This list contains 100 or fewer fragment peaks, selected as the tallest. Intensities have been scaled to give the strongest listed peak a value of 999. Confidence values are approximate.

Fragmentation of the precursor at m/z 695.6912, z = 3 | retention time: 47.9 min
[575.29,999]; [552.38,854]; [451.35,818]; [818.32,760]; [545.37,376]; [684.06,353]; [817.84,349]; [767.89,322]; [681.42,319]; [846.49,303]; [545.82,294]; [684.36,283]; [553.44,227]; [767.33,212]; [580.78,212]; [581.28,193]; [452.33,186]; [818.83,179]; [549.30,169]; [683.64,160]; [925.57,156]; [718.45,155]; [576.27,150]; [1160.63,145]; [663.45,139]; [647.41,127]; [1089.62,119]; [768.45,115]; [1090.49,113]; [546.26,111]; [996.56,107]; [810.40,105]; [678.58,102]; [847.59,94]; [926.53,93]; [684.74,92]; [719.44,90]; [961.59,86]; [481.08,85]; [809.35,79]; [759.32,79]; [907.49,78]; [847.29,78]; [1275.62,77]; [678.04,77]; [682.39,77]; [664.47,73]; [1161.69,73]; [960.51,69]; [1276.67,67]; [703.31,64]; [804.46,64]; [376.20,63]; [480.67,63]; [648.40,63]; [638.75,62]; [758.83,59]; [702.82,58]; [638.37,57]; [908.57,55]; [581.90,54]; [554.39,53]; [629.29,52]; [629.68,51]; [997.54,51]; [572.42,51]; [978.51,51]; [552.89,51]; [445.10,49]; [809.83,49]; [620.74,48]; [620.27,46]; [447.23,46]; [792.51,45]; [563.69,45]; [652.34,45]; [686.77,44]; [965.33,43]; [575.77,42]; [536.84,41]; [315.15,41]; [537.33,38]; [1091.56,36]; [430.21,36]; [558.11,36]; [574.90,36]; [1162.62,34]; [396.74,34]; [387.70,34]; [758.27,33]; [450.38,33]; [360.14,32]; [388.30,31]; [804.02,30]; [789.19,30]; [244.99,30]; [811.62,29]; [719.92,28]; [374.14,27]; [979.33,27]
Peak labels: 451.35 = y1, 552.38 = y2, 681.42 = y3, 810.40 = y4, 925.57 = y5, 996.56 = y6, 684.06 = y9++, 719.92 = y10++, 376.20 = b1, 447.23 = b2, 647.41 = b4, 718.45 = b5, 846.49 = b6, 960.51 = b7, 481.08 = b7++, 1089.62 = b8, 545.37 = b8++, 1160.63 = b9, 580.78 = b9++, 1275.62 = b10, 638.37 = b10++, 702.82 = b11++, 767.33 = b12++, 818.32 = b13++, 663.45 = y3-H2O, 792.51 = y4-H2O, 907.49 = y5-H2O, 978.51 = y6-H2O, 452.33 = y1 isotope, 648.40 = b4 isotope, 682.39 = y3 isotope, 719.44 = b5 isotope, 926.53 = y5 isotope, 979.33 = y6-H2O isotope, 997.54 = y6 isotope, 1161.69 = b9 isotope, 1276.67 = b10 isotope
Interpretation: (+304.21)-AAEAAQNEADEETK(+304.21) - very high
Modifications: a TMTpro tag on the N-terminus and a TMTpro tag on K14; Formula: C74[13C]14H143N19[15N]4O34; Error: -0.1 ppm; Matched intensity: 52%; Backbone bonds with an ion: 12 of 13; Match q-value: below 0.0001; Protein: Serine--tRNA ligase (serS, A0A291QC04); Location: 83-96; Organism: Streptomyces formicae; Precursor neutral mass: 2084.052 Da; Residues whose order the peaks leave open: E3-A4

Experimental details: The sample material stems from Streptomyces formicae. Recorded for this sample: material: whole-cell biomass; medium: SFM agar; time: 5 days growth. Enzyme used for proteolysis: trypsin. Peptides were fragmented with CID and the spectra were recorded on Orbitrap Eclipse. The fragment scans are low resolution (about ±0.5 m/z).